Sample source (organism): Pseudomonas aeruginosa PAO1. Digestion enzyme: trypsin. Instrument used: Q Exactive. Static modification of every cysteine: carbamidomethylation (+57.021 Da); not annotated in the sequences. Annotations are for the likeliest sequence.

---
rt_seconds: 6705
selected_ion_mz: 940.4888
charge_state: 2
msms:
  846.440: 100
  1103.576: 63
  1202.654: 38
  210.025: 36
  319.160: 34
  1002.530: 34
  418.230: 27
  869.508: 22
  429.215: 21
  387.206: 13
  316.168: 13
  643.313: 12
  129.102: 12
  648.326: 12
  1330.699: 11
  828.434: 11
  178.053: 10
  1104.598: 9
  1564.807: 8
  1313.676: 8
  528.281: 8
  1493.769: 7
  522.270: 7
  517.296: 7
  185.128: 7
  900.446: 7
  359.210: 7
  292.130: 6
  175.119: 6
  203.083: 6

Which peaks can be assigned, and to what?
129.10  y1-H2O
185.13  b2
203.08  int. AM
292.13  int. YQ
316.17  b3
319.16  y3
359.21  a4
387.21  b4
418.23  y4
429.22  int. VPTM
517.30  y5
528.28  int. PTMVV
643.31  int. PTMVVN[+0.9840]
828.43  y8-H2O
846.44  y8
1002.53  y10
1103.58  y11
1202.65  y12
1313.68  y13-NH3
1330.70  y13
1493.77  y14
1564.81  y15

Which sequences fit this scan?
LAMAYQVTGVPTMVVN[+0.9840]GK (high)